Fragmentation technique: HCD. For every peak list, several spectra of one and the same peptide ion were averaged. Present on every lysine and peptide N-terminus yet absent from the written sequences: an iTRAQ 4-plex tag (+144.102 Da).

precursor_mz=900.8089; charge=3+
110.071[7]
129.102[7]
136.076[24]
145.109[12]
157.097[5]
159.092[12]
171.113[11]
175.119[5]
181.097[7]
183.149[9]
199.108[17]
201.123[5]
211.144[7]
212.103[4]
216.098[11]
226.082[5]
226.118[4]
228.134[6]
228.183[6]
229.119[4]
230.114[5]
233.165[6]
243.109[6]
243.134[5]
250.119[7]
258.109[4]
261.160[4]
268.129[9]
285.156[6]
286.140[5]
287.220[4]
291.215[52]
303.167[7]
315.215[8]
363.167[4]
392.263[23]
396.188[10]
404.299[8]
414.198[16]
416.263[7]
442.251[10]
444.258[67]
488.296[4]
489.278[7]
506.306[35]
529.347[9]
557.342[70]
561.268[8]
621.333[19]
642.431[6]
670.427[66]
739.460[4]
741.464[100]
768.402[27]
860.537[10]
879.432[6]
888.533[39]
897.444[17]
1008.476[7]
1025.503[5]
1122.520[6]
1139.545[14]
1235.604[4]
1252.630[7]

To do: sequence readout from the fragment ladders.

A precursor at m/z 900.8089 with charge 3+ means a neutral mass of 2699.405 Da.

With water plus a proton (19.018) as the starting point, the y ladder from the C-terminus reads:
y1 291.215: +272.197 = K(+144.10)
y2 392.263: +101.048 = T
y3 506.306: +114.043 = N
y4 621.333: +115.027 = D
y5 768.402: +147.069 = F
y6 897.444: +129.042 = E
y7 1025.503: +128.059 = Q
y8 1139.545: +114.042 = N
y9 1252.630: +113.085 = L/I
Remainder from the last y ion to MH+: 1447.78 = an open gap

Stepping through the b ions from the N-terminus, beginning from a proton (1.007):
b2 315.215: +314.208 = a gap, perhaps A + V, or G + L/I, after taking off the terminal +144.10
b3 444.258: +129.043 = E
b4 557.342: +113.084 = L/I
b5 670.427: +113.085 = L/I
b6 741.464: +71.037 = A
b7 888.533: +147.069 = F

Between the cleavages of b 888.533 and y 1252.630, by the precursor mass: 560.26 = an open gap

Reading, N- to C-terminus: <gap 314.208>ELLAF<gap 560.26>LNQEFDNTK (unresolved stretches are given as masses). L is written for L/I.

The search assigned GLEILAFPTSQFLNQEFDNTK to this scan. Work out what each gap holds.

314.208 = (itraq4)-GL (calculated 314.208)
560.26 = PTSQF (calculated 560.259)
Its calculated mass is 2699.405 Da, and the precursor gives 2699.405.

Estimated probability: 99%
What each peak is: 145.109 is tag ion; 171.113 is internal-PT-CO; 181.097 is internal-PT-H2O; 199.108 is internal-PT; 216.098 is internal-SQ; 228.134 is internal-LN; 230.114 is internal-QE-CO; 233.165 is internal-FL-CO; 243.109 is internal-NQ; 243.134 is internal-LE; 258.109 is internal-QE; 261.160 is internal-FL; 268.129 is internal-PTS-H2O; 286.140 is internal-PTS; 287.220 is a2; 291.215 is y1; 315.215 is b2; 363.167 is internal-SQF; 392.263 is y2; 414.198 is internal-PTSQ; 416.263 is a3; 444.258 is b3; 488.296 is y3-H2O; 489.278 is y3-NH3; 506.306 is y3; 529.347 is a4; 557.342 is b4; 561.268 is y8-H2O^2; 621.333 is y4; 642.431 is a5; 670.427 is b5; 741.464 is b6; 768.402 is y5; 860.537 is a7; 879.432 is y6-H2O; 888.533 is b7; 897.444 is y6; 1008.476 is y7-NH3; 1025.503 is y7; 1122.520 is y8-NH3; 1139.545 is y8; 1235.604 is y9-NH3; 1252.630 is y9